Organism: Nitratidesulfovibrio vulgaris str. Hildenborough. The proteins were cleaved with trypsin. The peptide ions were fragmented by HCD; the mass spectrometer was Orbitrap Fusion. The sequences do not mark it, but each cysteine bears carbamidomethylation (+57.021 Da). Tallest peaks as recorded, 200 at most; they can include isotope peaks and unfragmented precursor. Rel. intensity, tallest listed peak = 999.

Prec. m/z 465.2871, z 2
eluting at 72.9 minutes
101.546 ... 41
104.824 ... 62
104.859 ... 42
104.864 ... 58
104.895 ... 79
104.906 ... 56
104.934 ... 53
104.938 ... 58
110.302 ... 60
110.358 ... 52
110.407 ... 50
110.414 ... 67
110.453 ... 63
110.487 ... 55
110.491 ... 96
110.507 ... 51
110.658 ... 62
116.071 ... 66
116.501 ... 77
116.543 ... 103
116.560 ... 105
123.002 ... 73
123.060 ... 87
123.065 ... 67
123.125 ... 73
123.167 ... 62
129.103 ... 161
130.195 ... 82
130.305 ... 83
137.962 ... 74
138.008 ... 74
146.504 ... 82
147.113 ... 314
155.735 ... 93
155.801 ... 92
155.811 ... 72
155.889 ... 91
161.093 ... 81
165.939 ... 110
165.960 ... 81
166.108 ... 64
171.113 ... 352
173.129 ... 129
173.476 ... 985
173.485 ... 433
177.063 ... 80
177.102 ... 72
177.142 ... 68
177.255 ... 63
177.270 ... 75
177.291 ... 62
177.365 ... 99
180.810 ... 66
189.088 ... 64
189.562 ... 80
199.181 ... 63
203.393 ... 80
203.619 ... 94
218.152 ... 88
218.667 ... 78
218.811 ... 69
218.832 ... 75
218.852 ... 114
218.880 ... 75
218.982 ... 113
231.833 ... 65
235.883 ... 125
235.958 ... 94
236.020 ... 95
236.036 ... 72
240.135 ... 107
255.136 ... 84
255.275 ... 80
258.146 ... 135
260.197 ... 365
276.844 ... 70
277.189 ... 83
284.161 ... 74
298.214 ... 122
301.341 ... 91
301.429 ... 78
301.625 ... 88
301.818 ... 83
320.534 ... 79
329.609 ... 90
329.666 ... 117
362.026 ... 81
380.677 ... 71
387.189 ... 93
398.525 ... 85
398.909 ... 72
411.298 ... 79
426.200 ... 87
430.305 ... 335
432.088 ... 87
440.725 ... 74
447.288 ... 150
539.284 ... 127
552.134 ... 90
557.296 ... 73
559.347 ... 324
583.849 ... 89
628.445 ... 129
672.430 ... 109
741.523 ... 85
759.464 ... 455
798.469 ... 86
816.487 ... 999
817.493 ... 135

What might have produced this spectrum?
LGSLEGILK [confident, 99%]

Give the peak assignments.
147.113 y1, 260.197 y2, 430.305 y4, 559.347 y5, 672.430 y6, 759.464 y7, 816.487 y8, 171.113 b2, 258.146 b3, 557.296 b6, 129.103 y1-18, 798.469 y8-18, 240.135 b3-18, 539.284 b6-18, 387.189 internal GSLE, 817.493 y8 M+1